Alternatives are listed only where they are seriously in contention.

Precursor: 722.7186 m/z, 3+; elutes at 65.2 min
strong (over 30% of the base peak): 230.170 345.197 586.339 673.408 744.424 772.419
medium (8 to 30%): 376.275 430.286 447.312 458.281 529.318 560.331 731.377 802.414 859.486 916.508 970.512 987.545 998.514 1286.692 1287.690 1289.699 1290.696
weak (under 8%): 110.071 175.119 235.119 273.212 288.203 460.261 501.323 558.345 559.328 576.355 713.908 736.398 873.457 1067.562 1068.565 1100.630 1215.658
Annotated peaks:
175.12: y1
288.20: y2
736.40: y6
873.46: y7
970.51: y8
1067.56: y9
460.26: b2
559.33: b3
731.38: b5
802.41: b6
110.07: H immonium
230.17: whole tag
1068.57: y9 M+1
Candidate: (tmt)-TEVGDAPISPPHFTAELR
Probability correct: 90%
Also possible: none found
Mods: a TMT 6/10/11-plex tag on the N-terminus
Chemical formula: C94[13C]4H153N24[15N]O30
Theoretical neutral mass: 2165.1320 Da
Bond coverage: 10 of 17
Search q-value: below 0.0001
Protein's organism: Drosophila melanogaster
Precursor neutral mass: 2165.134 Da

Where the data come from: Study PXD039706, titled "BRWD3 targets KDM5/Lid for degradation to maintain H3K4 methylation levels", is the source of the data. The sample comes from Drosophila melanogaster. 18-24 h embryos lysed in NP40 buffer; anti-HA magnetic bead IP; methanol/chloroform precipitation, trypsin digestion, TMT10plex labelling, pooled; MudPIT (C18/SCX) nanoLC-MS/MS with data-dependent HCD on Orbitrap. Sample details: material: embryos; time: 18-24 h after egg laying; extract: anti-HA immunoprecipitation; mixed conditions: BRWD3-HA IP and Oregon-R control IP, 3 replicates each. Peptides were generated by digestion with trypsin. Spectra from Orbitrap Fusion, fragmentation method HCD.